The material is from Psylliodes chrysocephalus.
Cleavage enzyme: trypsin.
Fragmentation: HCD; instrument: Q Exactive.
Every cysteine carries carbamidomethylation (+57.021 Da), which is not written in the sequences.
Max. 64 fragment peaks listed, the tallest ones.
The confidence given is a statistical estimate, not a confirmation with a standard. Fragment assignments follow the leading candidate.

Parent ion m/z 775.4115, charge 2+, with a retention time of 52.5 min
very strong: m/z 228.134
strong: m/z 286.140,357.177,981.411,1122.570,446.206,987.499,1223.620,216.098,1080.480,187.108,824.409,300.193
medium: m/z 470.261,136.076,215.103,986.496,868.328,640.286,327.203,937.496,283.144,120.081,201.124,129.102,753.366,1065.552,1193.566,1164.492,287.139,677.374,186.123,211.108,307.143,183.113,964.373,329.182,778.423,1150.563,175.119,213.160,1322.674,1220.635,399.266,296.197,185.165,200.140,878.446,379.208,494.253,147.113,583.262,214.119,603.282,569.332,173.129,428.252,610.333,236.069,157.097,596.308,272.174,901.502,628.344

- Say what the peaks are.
  228.134 b2, 1122.570 y12, 446.206 y4, 1223.620 y13, 216.098 internal TGG, 824.409 y8, 640.286 y6, 327.203 b3, 937.496 y9, 753.366 y7, 1065.552 y11, 211.108 b2-NH3, 1322.674 y14, 200.140 a2, 379.208 internal ALGH, 583.262 y5, 428.252 b4, 236.069 y2, 596.308 b7-NH3

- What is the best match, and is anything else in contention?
  INVTGGAIALGHPIGC
Confidence: 99%
Alternative assignments: none in contention

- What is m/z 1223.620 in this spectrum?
  The ion y13 accounts for m/z 1223.620: the last 13 residues (TGGAIALGHPIGC), charge 1+.

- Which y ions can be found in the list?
  y2, y4, y5, y6, y7, y8, y9, y11, y12, y13 and y14.

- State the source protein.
  Acetyl-CoA acetyltransferase (PSYICH_LOCUS11984, A0A9P0D4J6), residues 334 to 349.

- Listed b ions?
  b2, b3 and b4.